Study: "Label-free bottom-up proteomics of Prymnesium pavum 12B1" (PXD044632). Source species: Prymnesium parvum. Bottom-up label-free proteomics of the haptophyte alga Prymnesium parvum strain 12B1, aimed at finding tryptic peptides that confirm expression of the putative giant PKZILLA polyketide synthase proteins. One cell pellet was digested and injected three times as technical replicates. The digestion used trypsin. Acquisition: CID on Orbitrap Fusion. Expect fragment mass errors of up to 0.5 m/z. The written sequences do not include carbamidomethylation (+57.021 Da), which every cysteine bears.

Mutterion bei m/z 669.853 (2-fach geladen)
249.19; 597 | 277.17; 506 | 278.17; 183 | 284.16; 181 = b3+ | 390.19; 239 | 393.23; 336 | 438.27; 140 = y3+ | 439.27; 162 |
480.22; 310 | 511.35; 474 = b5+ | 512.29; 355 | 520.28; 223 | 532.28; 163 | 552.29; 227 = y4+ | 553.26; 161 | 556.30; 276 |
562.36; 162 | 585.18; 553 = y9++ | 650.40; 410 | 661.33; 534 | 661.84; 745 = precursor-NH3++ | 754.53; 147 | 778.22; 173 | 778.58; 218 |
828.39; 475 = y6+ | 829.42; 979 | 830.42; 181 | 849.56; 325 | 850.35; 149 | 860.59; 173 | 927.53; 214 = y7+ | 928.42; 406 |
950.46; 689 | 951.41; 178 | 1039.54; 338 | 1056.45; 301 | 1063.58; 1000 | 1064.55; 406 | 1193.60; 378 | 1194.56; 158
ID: AVLQVFENYQK (confident)
Modifications: none
Calculated mass: 1337.6980 Da
Matched intensity: 22%
Backbone bonds with an ion: 6 of 10
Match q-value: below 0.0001
Protein: Sperm-associated antigen 6 (AB1Y20_022743, A0AB34JKE8)
Position in protein: 3-13
Precursor neutral mass: 1337.691 Da
Order not fixed by the main ion series: A1-V2, F6-E7, Y9-K11